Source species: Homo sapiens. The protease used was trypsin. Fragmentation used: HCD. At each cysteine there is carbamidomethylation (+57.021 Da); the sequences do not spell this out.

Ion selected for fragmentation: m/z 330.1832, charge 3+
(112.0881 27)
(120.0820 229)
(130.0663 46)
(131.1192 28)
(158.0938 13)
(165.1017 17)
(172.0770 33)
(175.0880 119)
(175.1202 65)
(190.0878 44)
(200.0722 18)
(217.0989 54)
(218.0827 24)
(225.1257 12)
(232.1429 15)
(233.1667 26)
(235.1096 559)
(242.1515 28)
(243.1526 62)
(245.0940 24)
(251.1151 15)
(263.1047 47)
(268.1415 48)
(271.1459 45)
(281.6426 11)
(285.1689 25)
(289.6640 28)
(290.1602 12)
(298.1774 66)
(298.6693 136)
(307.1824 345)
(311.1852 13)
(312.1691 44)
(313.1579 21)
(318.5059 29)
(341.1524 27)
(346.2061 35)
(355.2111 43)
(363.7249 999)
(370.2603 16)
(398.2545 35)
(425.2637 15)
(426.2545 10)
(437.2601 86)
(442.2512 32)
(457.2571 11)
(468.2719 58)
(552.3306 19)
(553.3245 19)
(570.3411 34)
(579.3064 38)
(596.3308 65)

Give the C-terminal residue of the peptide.
Arginine, symbol R.

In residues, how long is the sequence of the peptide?
A total of 8 residues.

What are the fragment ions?
ion	m/z
y1+	175.1202
y2+	232.1429
y3++	165.1017
y4++	243.1526
y5++	307.1824
y6++	363.7249
y7++	437.2601
b2+	263.1047
y1-NH3+	158.0938
y3-H2O+	311.1852
y3-NH3+	312.1691
y4-NH3+	468.2719
y5-NH3+	596.3308
y5-NH3++	298.6693
y6-NH3++	355.2111
b2-H2O+	245.0940
a2+	235.1096
LQ internal	242.1515
QR internal	285.1689
LQR internal	398.2545
immonium R-NH3	112.0881
immonium F	120.0820

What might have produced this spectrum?
* DFLQRPGR (prob. 0.99)